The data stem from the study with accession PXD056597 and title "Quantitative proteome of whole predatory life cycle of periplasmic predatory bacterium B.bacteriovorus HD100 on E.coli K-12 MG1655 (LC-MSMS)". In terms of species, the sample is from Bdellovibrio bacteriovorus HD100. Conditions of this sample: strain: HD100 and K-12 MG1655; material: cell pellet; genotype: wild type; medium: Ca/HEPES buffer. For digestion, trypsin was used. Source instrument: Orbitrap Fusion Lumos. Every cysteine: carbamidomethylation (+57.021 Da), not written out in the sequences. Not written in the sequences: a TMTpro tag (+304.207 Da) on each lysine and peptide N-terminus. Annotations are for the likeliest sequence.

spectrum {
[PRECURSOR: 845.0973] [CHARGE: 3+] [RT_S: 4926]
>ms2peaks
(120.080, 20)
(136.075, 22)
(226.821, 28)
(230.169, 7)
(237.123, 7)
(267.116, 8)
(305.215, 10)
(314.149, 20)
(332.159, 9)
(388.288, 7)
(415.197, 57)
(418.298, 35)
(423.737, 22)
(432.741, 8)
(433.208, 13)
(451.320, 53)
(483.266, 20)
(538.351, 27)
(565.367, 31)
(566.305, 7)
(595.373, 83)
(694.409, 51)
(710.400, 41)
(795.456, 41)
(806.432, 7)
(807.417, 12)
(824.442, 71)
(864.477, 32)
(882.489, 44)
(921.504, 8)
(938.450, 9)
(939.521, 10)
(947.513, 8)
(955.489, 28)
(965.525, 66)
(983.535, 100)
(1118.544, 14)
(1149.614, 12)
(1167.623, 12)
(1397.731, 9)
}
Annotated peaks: 451.320 (y1); 538.351 (y2); 595.373 (y3); 710.400 (y4); 824.442 (y5); 955.489 (y6); 1118.544 (y7); 418.298 (b1); 565.367 (b2); 694.409 (b3); 795.456 (b4); 882.489 (b5); 983.535 (b6); 1167.623 (b8); 806.432 (y5-H2O); 807.417 (y5-NH3); 938.450 (y6-NH3); 864.477 (b5-H2O); 965.525 (b6-H2O); 1149.614 (b8-H2O); 1397.731 (b10-H2O); 314.149 (int. PSF-H2O); 332.159 (int. PSF); 433.208 (int. TPSF); 120.080 (F immonium); 136.075 (Y immonium); 305.215 (intact tag)
Hits:
* LFETSTPSFTYMNDGSK - 99%
PTMs: only the fixed ones
Calculated monoisotopic mass: 2532.2703 Da
Share of listed intensity explained: 82%
From protein: diphosphomevalonate decarboxylase (Bd1629, Q6MMJ9)
Protein's organism: Bdellovibrio bacteriovorus